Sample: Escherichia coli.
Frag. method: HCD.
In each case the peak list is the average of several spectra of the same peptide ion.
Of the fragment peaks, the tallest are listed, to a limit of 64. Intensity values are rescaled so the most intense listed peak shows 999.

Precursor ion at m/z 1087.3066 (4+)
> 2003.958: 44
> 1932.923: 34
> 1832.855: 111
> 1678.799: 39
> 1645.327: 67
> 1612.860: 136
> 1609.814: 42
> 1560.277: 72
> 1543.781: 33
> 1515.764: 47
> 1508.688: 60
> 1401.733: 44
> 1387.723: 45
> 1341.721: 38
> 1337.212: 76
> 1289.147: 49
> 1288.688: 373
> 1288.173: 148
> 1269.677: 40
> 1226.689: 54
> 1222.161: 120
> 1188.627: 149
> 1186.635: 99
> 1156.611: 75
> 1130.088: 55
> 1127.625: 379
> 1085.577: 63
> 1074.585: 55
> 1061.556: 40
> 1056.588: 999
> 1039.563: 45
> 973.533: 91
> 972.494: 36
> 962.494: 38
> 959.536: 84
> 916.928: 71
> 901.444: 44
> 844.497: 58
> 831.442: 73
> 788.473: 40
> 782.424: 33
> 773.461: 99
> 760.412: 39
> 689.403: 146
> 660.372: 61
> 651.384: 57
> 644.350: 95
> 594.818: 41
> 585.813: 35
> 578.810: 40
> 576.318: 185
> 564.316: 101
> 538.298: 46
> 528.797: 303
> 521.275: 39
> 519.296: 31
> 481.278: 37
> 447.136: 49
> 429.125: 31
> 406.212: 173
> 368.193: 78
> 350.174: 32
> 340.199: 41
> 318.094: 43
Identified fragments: 406.212 y3+ +MQK, 519.296 y4+ +I, 576.318 y5+ +G, 689.403 y6+ +L, 788.473 y7+ +V, 959.536 y9+ +GN, 1056.588 y10+ +P, 528.797 y10++, 1127.625 y11+ +A, 564.316 y11++, 1226.689 y12+ +V, 1341.721 y13+ +D, 1543.781 y15+ +SD, 660.372 b6+, 773.461 b7+ +I, 844.497 b8+ +A, 973.533 b9+ +E, 1074.585 b10+ +T, 1188.627 b11+ +N, 594.818 b11++, 644.350 b12++ +V, 1612.860 b15+ +PLD, 1288.173 b24++, 1039.563 y10-NH3+, 585.813 b11-H2O++, 1269.677 b12-H2O+, 318.094 SDD internal, 368.193 PGNV internal, 447.136 ESDD internal, 481.278 PGNVL internal, 538.298 PGNVLG internal, 1288.688 b24++ iso1
Sequence: KFGVEVIAETNVPLDPN(deam)VHQAIAMVESDDVAPGNVLGIMQK [high, 99%]
Theoretical neutral mass: 4345.1974 Da | Matched intensity: 71% | Protein's organism: Escherichia coli